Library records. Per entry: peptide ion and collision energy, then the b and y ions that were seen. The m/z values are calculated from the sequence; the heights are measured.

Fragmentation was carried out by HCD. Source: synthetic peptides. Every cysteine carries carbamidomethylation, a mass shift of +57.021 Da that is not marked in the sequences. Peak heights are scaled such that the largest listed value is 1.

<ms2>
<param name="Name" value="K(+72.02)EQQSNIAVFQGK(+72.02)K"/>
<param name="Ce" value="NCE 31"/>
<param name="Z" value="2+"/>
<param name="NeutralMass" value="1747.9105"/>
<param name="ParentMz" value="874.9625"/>
<mz>147.113 330.166 347.229 404.250 458.225 532.309 586.283 673.315 679.377 710.383 778.446 849.483 962.567 1070.548 1076.610 1163.642 1291.700 1402.696 1419.759 1548.802</mz>
<I>0.81 0.89 0.17 0.35 0.76 0.33 0.28 0.19 1.00 0.09 0.56 0.97 0.21 0.04 0.23 0.50 0.08 0.02 0.32 0.06</I>
<ann>"y_1" "b_2" "y_2" "y_3" "b_3" "y_4" "b_4" "b_5" "y_5" "y_12 2+" "y_6" "y_7" "y_8" "b_9" "y_9" "y_10" "y_11" "b_12" "y_12" "y_13"</ann>
</ms2>

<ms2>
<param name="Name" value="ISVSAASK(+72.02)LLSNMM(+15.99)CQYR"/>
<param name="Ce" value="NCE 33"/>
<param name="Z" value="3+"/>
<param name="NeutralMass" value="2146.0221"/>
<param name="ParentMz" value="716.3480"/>
<mz>175.119 201.123 300.192 338.182 458.261 466.241 529.298 761.386 816.446 929.530</mz>
<I>1.00 0.97 0.14 0.54 0.14 0.19 0.15 0.27 0.25 0.18</I>
<ann>"y_1" "b_2" "b_3" "y_2" "b_5" "y_3" "b_6" "b_14 2+" "b_8" "b_9"</ann>
</ms2>

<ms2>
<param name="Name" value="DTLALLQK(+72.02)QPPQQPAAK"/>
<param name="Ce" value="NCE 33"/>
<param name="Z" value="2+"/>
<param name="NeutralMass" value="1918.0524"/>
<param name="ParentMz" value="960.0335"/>
<mz>147.113 217.082 218.150 289.187 330.166 386.240 401.203 418.735 514.287 627.371 642.357 739.410 755.430 836.462 955.546 964.521 1083.604 1164.637 1292.696 1405.769 1405.780 1518.864</mz>
<I>0.04 0.03 0.05 0.02 0.17 0.27 0.28 0.01 0.17 0.07 0.03 0.11 0.02 1.00 0.05 0.04 0.01 0.07 0.06 0.05 0.05 0.02</I>
<ann>"y_1" "b_2" "y_2" "y_3" "b_3" "y_4" "b_4" "y_8 2+" "b_5" "b_6" "y_6" "y_7" "b_7" "y_8" "b_8" "y_9" "b_9" "y_10" "y_11" "b_12" "y_12" "y_13"</ann>
</ms2>

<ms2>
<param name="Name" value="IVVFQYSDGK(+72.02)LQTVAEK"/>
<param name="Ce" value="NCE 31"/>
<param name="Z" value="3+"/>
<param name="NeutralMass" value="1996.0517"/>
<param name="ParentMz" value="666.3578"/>
<mz>147.113 213.160 312.228 347.193 446.261 547.309 624.328 675.367 750.419 769.888 776.406 788.451 861.459 952.477 988.567 1009.499 1045.589 1160.616 1209.615 1322.699 1410.711</mz>
<I>1.00 0.97 0.43 0.62 0.44 0.55 0.15 0.55 0.21 0.28 0.03 0.88 0.11 0.11 0.04 0.13 0.07 0.05 0.10 0.04 0.19</I>
<ann>"y_1" "b_2" "b_3" "y_3" "y_4" "y_5" "y_11 2+" "y_6" "b_6" "y_13 2+" "b_13 2+" "y_7" "b_15 2+" "b_8" "y_8" "b_9" "y_9" "y_10" "b_10" "b_11" "y_12"</ann>
</ms2>

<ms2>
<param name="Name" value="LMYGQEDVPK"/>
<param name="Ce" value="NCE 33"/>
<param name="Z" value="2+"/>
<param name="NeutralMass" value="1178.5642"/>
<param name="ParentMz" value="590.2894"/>
<mz>147.113 244.166 245.132 343.234 358.185 408.195 458.261 468.227 587.304 715.362 772.384 935.447 1033.466 1066.487</mz>
<I>0.36 0.65 0.34 0.09 0.02 0.02 0.09 0.07 0.09 0.09 0.60 1.00 0.84 0.16</I>
<ann>"y_1" "y_2" "b_2" "y_3" "y_6 2+" "b_3" "y_4" "y_8 2+" "y_5" "y_6" "y_7" "y_8" "b_9" "y_9"</ann>
</ms2>

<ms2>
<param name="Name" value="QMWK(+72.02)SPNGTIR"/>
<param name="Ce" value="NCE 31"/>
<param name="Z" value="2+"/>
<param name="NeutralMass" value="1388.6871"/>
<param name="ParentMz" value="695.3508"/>
<mz>175.119 260.106 288.203 329.188 389.251 446.186 446.272 472.762 501.229 560.315 565.801 646.302 657.368 733.334 744.400 944.516 1001.451 1130.595 1215.583 1261.636</mz>
<I>0.35 0.21 0.04 0.02 0.03 0.19 0.03 0.03 0.01 0.02 0.07 0.01 0.54 0.01 1.00 0.44 0.01 0.37 0.01 0.06</I>
<ann>"y_1" "b_2" "y_2" "y_6 2+" "y_3" "b_3" "y_4" "y_8 2+" "b_8 2+" "y_5" "y_9 2+" "b_4" "y_6" "b_5" "y_7" "y_8" "b_8" "y_9" "b_10" "y_10"</ann>
</ms2>

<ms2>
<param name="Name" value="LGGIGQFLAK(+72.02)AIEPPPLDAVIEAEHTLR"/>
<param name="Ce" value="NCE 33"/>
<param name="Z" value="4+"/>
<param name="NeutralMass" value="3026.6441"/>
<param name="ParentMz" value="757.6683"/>
<mz>171.113 175.119 228.134 263.658 288.203 341.218 363.698 389.251 398.240 428.220 484.762 488.600 520.951 526.298 526.310 529.306 534.296 553.302 564.824 569.814 627.328 655.352 673.367 683.870 724.395 726.389 732.396 780.923 782.940 786.451 829.449 831.467 855.432 857.488 893.970 945.522 950.512 968.516 986.031 1030.575 1057.604 1067.584 1128.641 1138.621 1241.725 1253.648 1366.733 1370.731 1370.768 1463.785 1560.838 1657.891</mz>
<I>0.02 0.05 0.06 0.01 0.02 0.02 0.01 0.03 0.01 0.01 0.02 0.03 0.17 0.12 0.12 0.06 0.01 0.15 0.02 0.01 0.02 0.07 0.06 0.02 0.01 0.14 0.21 0.92 0.01 0.06 1.00 0.01 0.17 0.12 0.01 0.02 0.01 0.23 0.01 0.01 0.08 0.11 0.14 0.16 0.01 0.11 0.04 0.01 0.01 0.20 0.09 0.02</I>
<ann>"b_2" "y_1" "b_3" "y_4 2+" "y_2" "b_4" "y_6 2+" "y_3" "b_5" "y_7 2+" "y_8 2+" "y_13 3+" "y_14 3+" "b_6" "y_4" "b_10 2+" "y_9 2+" "y_15 3+" "b_11 2+" "y_10 2+" "y_11 2+" "y_5" "b_7" "y_12 2+" "y_19 3+" "y_6" "y_13 2+" "y_14 2+" "b_15 2+" "b_8" "y_15 2+" "b_16 2+" "y_7" "b_9" "y_16 2+" "b_18 2+" "y_17 2+" "y_8" "y_18 2+" "b_20 2+" "b_10" "y_9" "b_11" "y_10" "b_12" "y_11" "y_12" "b_26 2+" "b_13" "y_13" "y_14" "y_15"</ann>
</ms2>

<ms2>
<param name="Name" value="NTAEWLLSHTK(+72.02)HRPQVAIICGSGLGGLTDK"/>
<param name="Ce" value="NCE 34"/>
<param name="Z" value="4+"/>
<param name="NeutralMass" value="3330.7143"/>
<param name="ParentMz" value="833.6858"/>
<mz>147.113 216.098 262.140 287.135 363.187 416.178 476.271 533.293 590.314 602.257 681.357 703.398 715.341 760.420 843.448 847.452 904.473 936.479 986.013 990.028 990.519 1021.532 1078.074 1090.086 1134.616 1153.564 1243.142 1490.739 1646.840</mz>
<I>0.23 0.66 0.29 0.13 0.42 0.17 0.09 0.25 1.00 0.09 0.08 0.20 0.02 0.48 0.13 0.32 0.91 0.04 0.10 0.06 0.12 0.71 0.72 0.08 0.30 0.03 0.06 0.04 0.03</I>
<ann>"y_1" "b_2" "y_2" "b_3" "y_3" "b_4" "y_4" "y_5" "y_6" "b_5" "y_14 2+" "y_7" "b_6" "y_8" "y_17 2+" "y_9" "y_10" "b_15 2+" "b_16 2+" "y_19 2+" "b_27 3+" "b_17 2+" "b_18 2+" "y_20 2+" "b_19 2+" "b_10" "b_21 2+" "b_12" "b_13"</ann>
</ms2>

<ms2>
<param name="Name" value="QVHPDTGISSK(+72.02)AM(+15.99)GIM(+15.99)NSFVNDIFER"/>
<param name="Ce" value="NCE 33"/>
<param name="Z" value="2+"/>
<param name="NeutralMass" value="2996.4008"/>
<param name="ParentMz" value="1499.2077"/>
<mz>175.119 304.162 365.193 451.230 564.314 577.273 678.321 679.341 735.342 793.384 892.452 1039.521 1126.553 1240.596</mz>
<I>0.49 0.09 1.00 0.18 0.69 0.12 0.08 0.11 0.09 0.25 0.20 0.15 0.19 0.14</I>
<ann>"y_1" "y_2" "b_3" "y_3" "y_4" "b_5" "b_6" "y_5" "b_7" "y_6" "y_7" "y_8" "y_9" "y_10"</ann>
</ms2>